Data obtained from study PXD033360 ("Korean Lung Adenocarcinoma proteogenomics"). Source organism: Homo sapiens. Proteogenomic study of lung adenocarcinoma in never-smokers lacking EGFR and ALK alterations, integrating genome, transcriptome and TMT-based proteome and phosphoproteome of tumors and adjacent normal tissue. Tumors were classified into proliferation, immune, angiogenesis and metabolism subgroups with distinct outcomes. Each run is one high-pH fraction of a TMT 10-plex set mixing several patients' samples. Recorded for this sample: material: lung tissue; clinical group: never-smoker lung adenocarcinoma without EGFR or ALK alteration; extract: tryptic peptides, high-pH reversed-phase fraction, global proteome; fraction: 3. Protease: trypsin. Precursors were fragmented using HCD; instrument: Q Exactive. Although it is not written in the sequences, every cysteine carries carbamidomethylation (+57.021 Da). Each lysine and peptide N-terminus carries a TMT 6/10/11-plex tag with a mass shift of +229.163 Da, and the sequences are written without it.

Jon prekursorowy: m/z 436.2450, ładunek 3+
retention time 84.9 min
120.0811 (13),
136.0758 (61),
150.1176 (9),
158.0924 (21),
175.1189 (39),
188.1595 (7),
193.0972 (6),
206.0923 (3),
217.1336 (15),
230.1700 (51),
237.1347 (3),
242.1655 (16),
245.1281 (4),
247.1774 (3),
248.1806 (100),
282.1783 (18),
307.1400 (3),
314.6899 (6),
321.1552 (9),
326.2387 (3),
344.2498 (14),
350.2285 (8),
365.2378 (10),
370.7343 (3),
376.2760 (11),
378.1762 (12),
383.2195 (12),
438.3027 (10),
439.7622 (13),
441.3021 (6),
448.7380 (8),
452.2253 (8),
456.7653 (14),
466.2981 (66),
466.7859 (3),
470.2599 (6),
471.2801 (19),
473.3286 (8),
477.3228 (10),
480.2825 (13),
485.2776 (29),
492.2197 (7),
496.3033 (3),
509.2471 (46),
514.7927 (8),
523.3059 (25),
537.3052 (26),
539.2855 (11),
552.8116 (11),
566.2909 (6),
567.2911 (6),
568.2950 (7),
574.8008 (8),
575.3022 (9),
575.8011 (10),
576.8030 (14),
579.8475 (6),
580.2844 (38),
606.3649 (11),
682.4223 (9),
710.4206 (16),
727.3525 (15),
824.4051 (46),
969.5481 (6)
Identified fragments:
175.1189  y1 +R
452.2253  y4 +GGY
509.2471  y5 +G
580.2844  y6 +A
727.3525  y7 +F
824.4051  y8 +P
242.1655  b2(2+) +PR
456.7653  b7(2+)
969.5481  b8 +G
485.2776  b8(2+)
158.0924  y1-17
321.1552  y2-17
378.1762  y3-17
492.2197  y5-17
466.2981  b2-17
282.1783  b3-17(2+)
710.4206  b4-17
217.1336  internal PF-28
245.1281  internal PF
120.0811  imm F
136.0758  imm Y
230.1700  cleaved tag
Rank 1: PRPFAGGGYR, 99%
Modifications: only the fixed ones | Formula: C57[13C]4H92N17[15N]O14 | Error: -1.0 ppm | Matched intensity: 54% | Cleavages seen: 8 of 9 | Protein: NSFL1 cofactor p47 (NSFL1C, Q9UNZ2) | Protein positions: 147-156 | Species: Homo sapiens | Observed mass: 1305.713 Da